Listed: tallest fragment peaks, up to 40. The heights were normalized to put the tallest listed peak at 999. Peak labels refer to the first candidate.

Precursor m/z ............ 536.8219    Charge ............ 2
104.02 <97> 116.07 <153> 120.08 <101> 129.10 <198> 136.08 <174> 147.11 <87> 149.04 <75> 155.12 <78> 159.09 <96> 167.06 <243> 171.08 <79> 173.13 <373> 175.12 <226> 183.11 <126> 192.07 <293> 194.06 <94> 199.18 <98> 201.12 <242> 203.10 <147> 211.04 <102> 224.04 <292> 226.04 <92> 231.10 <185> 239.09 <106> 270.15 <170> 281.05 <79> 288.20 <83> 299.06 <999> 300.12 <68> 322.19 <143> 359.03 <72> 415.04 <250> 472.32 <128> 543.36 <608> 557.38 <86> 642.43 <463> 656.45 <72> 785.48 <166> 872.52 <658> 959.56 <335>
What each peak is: 173.13 (a2), 175.12 (y1), 183.11 (b2-H2O), 201.12 (b2), 203.10 (int. SE[Methyl]-CO), 231.10 (int. SE[Methyl]), 270.15 (b3-H2O), 288.20 (y2), 472.32 (y4), 543.36 (y5), 642.43 (y6), 785.48 (y7), 872.52 (y8), 959.56 (y9)
Best match: LSSE[Methyl]VAAILR
Est. probability: 90%
PTMs: methylation on E4
Explained intensity: 48%
Source protein: Large ribosomal subunit protein uL13 (rplM, P70974)
Residues: 29-38
Protein's organism: Bacillus subtilis

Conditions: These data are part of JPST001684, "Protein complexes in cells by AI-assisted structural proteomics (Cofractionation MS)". Sampled organism(s): Bacillus subtilis subsp. subtilis str. 168. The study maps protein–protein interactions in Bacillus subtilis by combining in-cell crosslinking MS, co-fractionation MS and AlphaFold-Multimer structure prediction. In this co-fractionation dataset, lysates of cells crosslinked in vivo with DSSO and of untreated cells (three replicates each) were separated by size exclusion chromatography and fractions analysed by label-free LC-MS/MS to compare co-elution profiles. Experimental condition: strain: 168. The proteins were cleaved with trypsin. Measured on Q Exactive.